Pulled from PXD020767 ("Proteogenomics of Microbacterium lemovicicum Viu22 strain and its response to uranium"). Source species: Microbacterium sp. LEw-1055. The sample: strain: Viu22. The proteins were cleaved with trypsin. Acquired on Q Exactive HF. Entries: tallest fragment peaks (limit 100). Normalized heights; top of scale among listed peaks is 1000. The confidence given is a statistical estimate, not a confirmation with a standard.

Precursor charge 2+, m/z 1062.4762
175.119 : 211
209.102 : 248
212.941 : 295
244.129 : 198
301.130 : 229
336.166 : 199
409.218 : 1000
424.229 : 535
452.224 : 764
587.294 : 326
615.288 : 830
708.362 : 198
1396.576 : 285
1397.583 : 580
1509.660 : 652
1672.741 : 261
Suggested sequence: SGVAHYLAEDEEDALDYAR - 90%
Formula: C91H134N24O35; Calculated monoisotopic mass: 2122.9443 Da; Precursor mass error: -3.1 ppm; Intensity explained: 84%; Bonds covered: 7 of 18; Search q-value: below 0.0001; Observed mass: 2122.938 Da; Stretches of unproven order: S1-V3, A4-H5, A8-D13, A14-D16, Y17-A18
Explained peaks: y3 at 409.22 | b6 at 615.29 | b5 at 452.22 | y13 at 1509.66 | a5 at 424.23 | a6 at 587.29 | y12 at 1396.58 | y14 at 1672.74 | int. AH at 209.10 | int. HY at 301.13 | y1 at 175.12 | b3 at 244.13 | y6 at 708.36